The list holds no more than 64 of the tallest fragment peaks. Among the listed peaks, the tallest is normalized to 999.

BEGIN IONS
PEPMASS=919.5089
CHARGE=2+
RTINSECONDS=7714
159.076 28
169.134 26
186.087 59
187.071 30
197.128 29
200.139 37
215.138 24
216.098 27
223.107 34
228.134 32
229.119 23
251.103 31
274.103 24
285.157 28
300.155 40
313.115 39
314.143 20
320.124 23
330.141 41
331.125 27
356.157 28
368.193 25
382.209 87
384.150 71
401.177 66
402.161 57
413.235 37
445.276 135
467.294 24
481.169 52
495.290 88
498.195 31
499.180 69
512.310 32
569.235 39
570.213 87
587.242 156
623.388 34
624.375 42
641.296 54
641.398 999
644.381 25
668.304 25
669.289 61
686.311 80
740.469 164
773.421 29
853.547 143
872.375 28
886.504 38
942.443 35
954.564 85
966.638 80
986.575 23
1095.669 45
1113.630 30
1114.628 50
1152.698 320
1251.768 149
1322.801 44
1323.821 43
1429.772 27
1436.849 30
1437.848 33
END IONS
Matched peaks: 159.08 (a2); 169.13 (VP-CO internal); 186.09 (AN internal); 187.07 (b2); 197.13 (VP internal); 216.10 (ASG internal); 228.13 (AVG internal); 274.10 (b3); 285.16 (NAV internal); 300.16 (GEI internal); 313.12 (b4-H2O); 314.14 (GANA internal); 330.14 (SGAN internal); 331.13 (b4); 382.21 (PVGQ internal); 384.15 (b5-H2O); 402.16 (b5); 445.28 (y4); 495.29 (PVGQL internal); 498.20 (b6-H2O); 499.18 (b6-NH3); 569.24 (b7-H2O); 570.21 (b7-NH3); 587.24 (b7); 624.38 (y6-NH3); 641.40 (y6); 668.30 (b8-H2O); 669.29 (b8-NH3); 686.31 (b8); 740.47 (y7); 853.55 (y8); 872.38 (b10); 966.64 (y9); 1095.67 (y10); 1152.70 (y11); 1251.77 (y12); 1322.80 (y13); 1436.85 (y14); 1437.85 (y14 M+1)
Call: DASGANAVGEILVPVGQLK - 99%
Precursor mass error: +4.7 ppm | Bonds covered: 13 of 18 | Order taken from the database: D1-A2, P14-V15, G16-K19

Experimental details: Protease: trypsin. The fragmentation method was HCD.